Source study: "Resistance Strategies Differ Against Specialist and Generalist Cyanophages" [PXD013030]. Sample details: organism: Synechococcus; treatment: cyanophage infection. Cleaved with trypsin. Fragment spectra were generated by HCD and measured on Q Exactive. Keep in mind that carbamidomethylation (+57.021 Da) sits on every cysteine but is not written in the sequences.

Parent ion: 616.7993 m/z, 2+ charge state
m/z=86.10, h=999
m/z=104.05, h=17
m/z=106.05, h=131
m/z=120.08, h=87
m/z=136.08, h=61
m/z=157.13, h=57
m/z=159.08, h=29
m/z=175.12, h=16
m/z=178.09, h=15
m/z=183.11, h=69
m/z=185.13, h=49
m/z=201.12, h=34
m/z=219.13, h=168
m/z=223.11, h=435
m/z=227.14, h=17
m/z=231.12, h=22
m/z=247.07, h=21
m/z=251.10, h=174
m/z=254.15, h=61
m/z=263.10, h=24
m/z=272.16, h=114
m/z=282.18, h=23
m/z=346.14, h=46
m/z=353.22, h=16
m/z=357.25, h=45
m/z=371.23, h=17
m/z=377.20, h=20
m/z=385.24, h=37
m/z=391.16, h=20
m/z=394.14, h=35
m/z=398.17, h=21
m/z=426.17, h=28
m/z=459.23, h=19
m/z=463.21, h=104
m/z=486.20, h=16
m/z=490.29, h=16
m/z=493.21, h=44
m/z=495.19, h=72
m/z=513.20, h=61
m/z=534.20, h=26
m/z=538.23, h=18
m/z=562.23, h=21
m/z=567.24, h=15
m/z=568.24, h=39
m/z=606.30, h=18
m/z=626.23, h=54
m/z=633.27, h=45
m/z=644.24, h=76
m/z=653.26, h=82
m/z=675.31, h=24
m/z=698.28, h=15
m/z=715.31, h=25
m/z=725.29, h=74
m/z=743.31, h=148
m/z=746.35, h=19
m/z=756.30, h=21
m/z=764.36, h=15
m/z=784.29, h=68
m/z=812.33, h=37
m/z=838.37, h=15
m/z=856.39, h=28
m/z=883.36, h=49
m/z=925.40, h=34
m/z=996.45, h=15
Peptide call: SYFDMVISAIS 99%
Modifications: none
Precursor mass error: +3.7 ppm
Intensity explained: 78%
Neutral mass: 1231.584 Da
Specificity: one end was not made by the enzyme
Residues whose order the peaks leave open: S1-Y2, S8-A9
Interpreted peaks: {"86.10": "Imm-L/I", "223.11": "a2", "251.10": "b2", "219.13": "y2", "743.31": "b6", "106.05": "y1", "272.16": "y3-H2O", "120.08": "Imm-F", "644.24": "b5", "725.29": "b6-H2O", "495.19": "b4-H2O", "513.20": "b4", "136.08": "Imm-Y", "157.13": "internal-AI-CO", "626.23": "b5-H2O", "185.13": "internal-AI", "346.14": "internal-DMV", "493.21": "internal-FDMV", "385.24": "internal-ISAI", "394.14": "internal-FDM", "201.12": "y2-H2O", "159.08": "internal-SA", "856.39": "b7", "426.17": "internal-YFD", "715.31": "a6", "263.10": "internal-FD", "231.12": "internal-MV", "247.07": "internal-DM", "398.17": "b3", "377.20": "y4", "459.23": "internal-DMVI", "371.23": "internal-VISA", "104.05": "Imm-M", "490.29": "y5", "838.37": "b7-H2O", "996.45": "b9-H2O"}